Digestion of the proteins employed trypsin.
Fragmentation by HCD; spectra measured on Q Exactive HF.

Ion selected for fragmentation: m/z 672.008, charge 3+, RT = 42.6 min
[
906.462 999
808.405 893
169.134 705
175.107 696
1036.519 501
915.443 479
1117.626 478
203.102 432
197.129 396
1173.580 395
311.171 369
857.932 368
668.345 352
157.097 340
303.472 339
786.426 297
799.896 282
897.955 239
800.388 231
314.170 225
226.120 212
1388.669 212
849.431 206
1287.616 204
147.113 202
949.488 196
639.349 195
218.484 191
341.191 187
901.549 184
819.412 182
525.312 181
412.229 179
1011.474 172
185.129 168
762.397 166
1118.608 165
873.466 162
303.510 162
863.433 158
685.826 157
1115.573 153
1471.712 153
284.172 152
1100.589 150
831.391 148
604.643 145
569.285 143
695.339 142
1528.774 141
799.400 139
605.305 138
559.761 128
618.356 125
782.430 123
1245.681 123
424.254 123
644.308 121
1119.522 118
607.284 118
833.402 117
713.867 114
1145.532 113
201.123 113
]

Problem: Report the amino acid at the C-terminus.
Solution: K, lysine.

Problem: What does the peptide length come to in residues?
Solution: The peptide has 18 residues.

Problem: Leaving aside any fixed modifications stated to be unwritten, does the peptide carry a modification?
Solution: No, there is none to report.

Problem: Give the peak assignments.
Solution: 147.113: y1 | 284.172: y2 | 341.191: y3 | 412.229: y4 | 525.312: y5 | 639.349: y6 | 786.426: y7 | 949.488: y8 | 1036.519: y9 | 1173.580: y10 | 1287.616: y11 | 644.308: y11 2+ | 1388.669: y12 | 808.405: y14 2+ | 857.932: y15 2+ | 906.462: y16 2+ | 604.643: y16 3+ | 203.102: b2 | 685.826: y12-H2O 2+ | 799.400: y14-H2O 2+ | 799.896: y14-NH3 2+ | 849.431: y15-NH3 2+ | 897.955: y16-NH3 2+ | 175.107: a2 | 169.134: internal PV-CO | 185.129: internal LA | 197.129: internal PV | 311.171: internal PVN | 424.254: internal PVNL

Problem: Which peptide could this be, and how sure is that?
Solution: TTPVNLTNHSYFNLAGHK (near certain, 99%)